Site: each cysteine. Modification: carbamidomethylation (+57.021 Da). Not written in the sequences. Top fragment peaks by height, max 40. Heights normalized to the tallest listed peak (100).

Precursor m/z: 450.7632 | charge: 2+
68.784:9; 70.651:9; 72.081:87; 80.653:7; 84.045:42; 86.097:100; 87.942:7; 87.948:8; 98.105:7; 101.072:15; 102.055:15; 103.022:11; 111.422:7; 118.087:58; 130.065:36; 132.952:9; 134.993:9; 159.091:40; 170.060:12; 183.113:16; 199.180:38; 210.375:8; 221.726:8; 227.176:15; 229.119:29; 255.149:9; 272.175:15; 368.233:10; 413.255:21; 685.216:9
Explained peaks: 72.081: immonium V | 84.045: immonium E-H2O | 86.097: immonium L/I | 101.072: immonium Q | 102.055: immonium E | 118.087: y1 | 159.091: immonium W | 199.180: a2 | 227.176: b2 | 229.119: y2-H2O | 413.255: b3
Candidate: ILWLQEV (prob. 90%)
Modified residues: none; Elemental formula: C44H69N9O11; Calculated monoisotopic mass: 899.5117 Da; Error: +0.2 ppm; Bonds covered: 3 of 6; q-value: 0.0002

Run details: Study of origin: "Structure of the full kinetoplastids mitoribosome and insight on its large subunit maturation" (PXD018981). The study's record names Leishmania tarentolae and Trypanosoma cruzi cruzi. Proteolysis: trypsin. Measured on Q Exactive.